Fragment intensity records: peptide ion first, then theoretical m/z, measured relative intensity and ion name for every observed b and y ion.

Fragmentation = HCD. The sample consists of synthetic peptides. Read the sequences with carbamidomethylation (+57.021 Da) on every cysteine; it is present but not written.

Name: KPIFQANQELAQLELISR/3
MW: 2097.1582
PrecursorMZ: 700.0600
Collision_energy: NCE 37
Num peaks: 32
175.119 34 y1
188.121 1 y3^2
226.155 13 b2
262.151 44 y2
307.687 4 b5^2
339.239 32 b3
343.205 3 b6^2
375.235 40 y3
400.227 13 b7^2
464.256 20 b8^2
488.319 75 y4
528.777 14 b9^2
585.319 4 b10^2
614.366 26 b5
617.362 100 y5
620.838 2 b11^2
650.367 1 y11^2
684.867 1 b12^2
685.403 26 b6
730.446 87 y6
741.409 1 b13^2
799.446 24 b7
858.504 58 y7
927.505 19 b8
929.541 83 y8
1042.625 29 y9
1056.547 32 b9
1169.631 5 b10
1171.668 9 y10
1240.668 7 b11
1299.727 1 y11
1368.727 3 b12

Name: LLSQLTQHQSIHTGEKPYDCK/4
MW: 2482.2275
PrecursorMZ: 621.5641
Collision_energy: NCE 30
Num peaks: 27
147.113 6 y1
227.175 24 b2
307.143 28 y2
314.207 2 b3
341.647 2 y5^2
422.170 2 y3
549.250 4 y9^2
567.267 3 y14^3
601.323 1 b16^3
617.780 6 y10^2
643.635 10 y16^3
674.322 2 y11^2
681.330 12 y17^3
682.286 9 y5
717.838 3 y12^2
724.016 7 y18^3
726.371 2 b19^3
753.027 100 y19^3
781.867 4 y13^2
790.722 18 y20^3
810.381 3 y6
850.396 8 y14^2
914.426 2 y15^2
964.950 10 y16^2
996.445 3 y8
1021.492 8 y17^2
1097.493 3 y9

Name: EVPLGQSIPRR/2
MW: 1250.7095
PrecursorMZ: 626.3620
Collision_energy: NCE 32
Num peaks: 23
175.119 10 y1
229.118 4 b2
314.698 1 y5^2
326.171 2 b3
331.220 1 y2
378.727 1 y6^2
407.238 3 y7^2
428.273 4 y3
439.255 1 b4
463.780 2 y8^2
496.277 1 b5
512.307 100 y9^2
541.357 1 y4
561.841 18 y10^2
624.335 1 b6
628.389 3 y5
711.367 1 b7
756.448 1 y6
813.469 6 y7
824.451 1 b8
926.553 2 y8
1023.606 8 y9
1077.605 3 b10